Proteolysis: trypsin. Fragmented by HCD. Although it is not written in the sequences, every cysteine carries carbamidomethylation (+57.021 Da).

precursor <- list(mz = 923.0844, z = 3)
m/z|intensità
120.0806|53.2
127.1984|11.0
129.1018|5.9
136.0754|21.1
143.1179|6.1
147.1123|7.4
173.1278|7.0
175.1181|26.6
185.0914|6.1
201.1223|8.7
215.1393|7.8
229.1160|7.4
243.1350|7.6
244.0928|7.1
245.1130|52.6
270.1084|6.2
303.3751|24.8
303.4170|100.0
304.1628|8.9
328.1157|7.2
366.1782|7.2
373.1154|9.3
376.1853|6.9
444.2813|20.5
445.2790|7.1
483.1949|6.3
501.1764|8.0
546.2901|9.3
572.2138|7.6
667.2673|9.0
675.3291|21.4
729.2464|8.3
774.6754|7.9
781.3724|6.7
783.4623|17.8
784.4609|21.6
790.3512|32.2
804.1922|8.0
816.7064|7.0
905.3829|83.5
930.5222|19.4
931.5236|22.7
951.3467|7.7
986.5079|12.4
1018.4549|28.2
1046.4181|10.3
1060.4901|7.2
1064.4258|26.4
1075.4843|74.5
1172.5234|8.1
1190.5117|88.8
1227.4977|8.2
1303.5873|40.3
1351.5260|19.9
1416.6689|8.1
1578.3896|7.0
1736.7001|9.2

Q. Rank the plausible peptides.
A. EGGM[Oxidation]GPSDFGLGTELLDGIDDEELER, 99%

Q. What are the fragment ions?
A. imm(F) at 120.08; y1 at 175.12; int. PS at 185.09; int. LD-CO at 201.12; int. EL-CO at 215.14; int. LD at 229.12; int. EL at 243.14; b3 at 244.09; y2 at 304.16; b4-H2O at 373.12; y4 at 546.29; y5 at 675.33; b8-H2O at 729.25; y6 at 790.35; y7 at 905.38; b10 at 951.35; y8 at 1018.45; b11-H2O at 1046.42; b11 at 1064.43; y9 at 1075.48; y10-H2O at 1172.52; y10 at 1190.51; y11 at 1303.59; b14 at 1351.53; y12 at 1416.67